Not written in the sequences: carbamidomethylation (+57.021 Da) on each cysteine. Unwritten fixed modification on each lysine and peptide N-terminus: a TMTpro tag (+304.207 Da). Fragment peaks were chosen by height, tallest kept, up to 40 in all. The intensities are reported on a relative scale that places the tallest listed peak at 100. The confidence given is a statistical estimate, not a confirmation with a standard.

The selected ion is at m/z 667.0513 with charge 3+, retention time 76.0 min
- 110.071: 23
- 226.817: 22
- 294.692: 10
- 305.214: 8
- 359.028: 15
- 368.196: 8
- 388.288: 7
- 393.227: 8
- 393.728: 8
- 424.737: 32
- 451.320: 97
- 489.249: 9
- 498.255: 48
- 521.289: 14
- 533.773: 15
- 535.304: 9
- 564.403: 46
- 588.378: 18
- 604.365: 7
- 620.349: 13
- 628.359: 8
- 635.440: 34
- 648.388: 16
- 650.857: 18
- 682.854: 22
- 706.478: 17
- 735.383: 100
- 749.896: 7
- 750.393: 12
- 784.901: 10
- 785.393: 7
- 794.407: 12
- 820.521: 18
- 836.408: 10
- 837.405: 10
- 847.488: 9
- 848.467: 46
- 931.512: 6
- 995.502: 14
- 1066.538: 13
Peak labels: {"y1": 451.320, "y2": 564.403, "y3": 635.440, "y4": 706.478, "y5": 820.521, "b2": 521.289, "b4": 735.383, "b5": 848.467, "b6": 995.502, "b7": 1066.538, "intact tag": 305.214}
Proposed sequence: SEVDIM[Oxidation]ALNAAIK
Match confidence: 99%
Other contenders: none found
Mods: oxidation on M6
Molecular formula: C75[13C]14H153N17[15N]4O27S
Monoisotopic mass: 1998.1317 Da
Precursor mass error: +0.2 ppm
Share of listed intensity explained: 50%
Cleavages seen: 10 of 12
Taxon: Bdellovibrio bacteriovorus
Precursor neutral mass: 1998.132 Da
Cleavage: one end was not made by the enzyme
Order not shown by the fragments: S1-E2, V3-D4

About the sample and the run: Proteolytic enzyme: trypsin. The mass spectrometer used for acquisition was Orbitrap Fusion Lumos.